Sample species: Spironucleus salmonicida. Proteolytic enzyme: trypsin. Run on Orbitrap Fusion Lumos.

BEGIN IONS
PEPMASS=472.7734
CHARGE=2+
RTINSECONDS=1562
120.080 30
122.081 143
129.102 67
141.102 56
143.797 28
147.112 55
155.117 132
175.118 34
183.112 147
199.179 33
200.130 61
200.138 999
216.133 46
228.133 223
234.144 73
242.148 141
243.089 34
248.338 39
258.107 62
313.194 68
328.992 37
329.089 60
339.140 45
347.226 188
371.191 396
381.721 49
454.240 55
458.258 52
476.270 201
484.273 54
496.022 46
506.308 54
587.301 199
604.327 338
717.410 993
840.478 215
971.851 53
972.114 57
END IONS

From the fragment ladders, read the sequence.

The uncharged mass of the precursor at m/z 472.7734 (2+) is 943.532 Da.

The y series goes from the C-terminus, and its starting value is water plus a proton (19.018):
y1 147.112: +128.094 = K
y2 234.144: +87.032 = S
y3 347.226: +113.082 = L/I
y4 476.270: +129.044 = E
y5 604.327: +128.057 = Q
y6 717.410: +113.083 = L/I
MH+ exceeds the last y ion by 227.13, corresponding to a gap that could be A + R, or L/I + N, or Q + V

That gives {227.13}LQELSK; these steps do not settle the rest. L is written for L/I.

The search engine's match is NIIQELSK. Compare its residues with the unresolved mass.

NI accounts for the 227.13 gap (calc. 227.127).
Whole peptide: calculated 943.534 Da, measured 943.532.

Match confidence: very high
Peak labels: 129.102: y1-H2O, 147.112: y1, 200.138: a2, 216.133: y2-H2O, 228.133: b2, 234.144: y2, 242.148: int. IQ, 258.107: int. QE, 347.226: y3, 371.191: int. IQE, 458.258: y4-H2O, 476.270: y4, 484.273: int. IIQE, 587.301: y5-NH3, 604.327: y5, 717.410: y6